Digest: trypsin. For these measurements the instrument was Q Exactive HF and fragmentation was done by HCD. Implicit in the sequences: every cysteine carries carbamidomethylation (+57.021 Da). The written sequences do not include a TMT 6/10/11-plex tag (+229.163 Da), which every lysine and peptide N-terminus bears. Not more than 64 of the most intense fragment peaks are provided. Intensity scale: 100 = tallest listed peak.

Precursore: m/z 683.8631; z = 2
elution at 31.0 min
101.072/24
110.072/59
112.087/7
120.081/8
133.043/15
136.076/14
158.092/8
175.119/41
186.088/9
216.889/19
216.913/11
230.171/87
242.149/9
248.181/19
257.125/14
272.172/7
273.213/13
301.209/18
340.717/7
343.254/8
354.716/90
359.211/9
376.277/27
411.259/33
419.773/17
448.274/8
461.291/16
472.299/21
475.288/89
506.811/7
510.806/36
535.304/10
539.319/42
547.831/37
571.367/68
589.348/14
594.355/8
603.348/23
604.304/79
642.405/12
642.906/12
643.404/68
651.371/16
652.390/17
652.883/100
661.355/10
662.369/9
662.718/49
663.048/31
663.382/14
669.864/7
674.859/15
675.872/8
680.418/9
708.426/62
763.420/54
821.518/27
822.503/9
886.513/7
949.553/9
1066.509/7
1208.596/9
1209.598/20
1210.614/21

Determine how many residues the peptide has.
Residues: 11.

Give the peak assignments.
175.119 [y1], 604.304 [y6], 1066.509 [y10], 301.209 [b1], 448.274 [b2], 535.304 [b3], 763.420 [b5], 158.092 [y1-NH3], 273.213 [a1], 674.859 [precursor-H2O^2], 112.087 [R-NH3 immonium], 120.081 [F immonium], 230.171 [cleaved tag]

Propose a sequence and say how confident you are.
- AFSIDGPSTSR (confidence 99%)

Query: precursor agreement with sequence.
The calculated m/z equals 683.8618; accordingly, the error equals +1.8 ppm.